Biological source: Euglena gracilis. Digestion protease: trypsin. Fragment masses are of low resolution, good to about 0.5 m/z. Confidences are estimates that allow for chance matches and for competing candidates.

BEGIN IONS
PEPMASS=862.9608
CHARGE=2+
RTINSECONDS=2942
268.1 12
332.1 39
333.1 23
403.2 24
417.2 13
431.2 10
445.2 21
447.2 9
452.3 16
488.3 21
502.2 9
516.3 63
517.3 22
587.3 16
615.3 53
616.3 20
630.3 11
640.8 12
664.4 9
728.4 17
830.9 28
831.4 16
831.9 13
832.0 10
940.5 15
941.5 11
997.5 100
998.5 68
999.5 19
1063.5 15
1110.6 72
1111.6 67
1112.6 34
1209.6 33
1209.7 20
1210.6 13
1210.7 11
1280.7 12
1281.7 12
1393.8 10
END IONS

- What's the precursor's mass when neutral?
  1723.907 Da [(m/z − 1.00728) × 2].

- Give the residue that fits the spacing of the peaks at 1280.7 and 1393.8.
  The match is leucine or isoleucine (L/I): gap 113.1, residue mass 113.1.

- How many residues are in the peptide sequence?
  15 amino acid residues.

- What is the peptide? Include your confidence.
  LAM[Oxidation]IAVLGFYFQHAK (99%)

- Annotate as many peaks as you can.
  997.5 y(8)
1110.6 y(9)
998.5 y(8) 13C
516.3 b(5)
615.3 b(6)
332.1 b(3)
1209.6 y(10)
517.3 b(5) 13C
445.2 b(4)
488.3 a(5)
616.3 b(6) 13C
728.4 b(7)
587.3 a(6)
940.5 y(7)
417.2 a(4)
640.8 y(11)^2+
1281.7 y(11) 13C
1280.7 y(11)
941.5 y(7) 13C
630.3 y(5)
1393.8 y(12)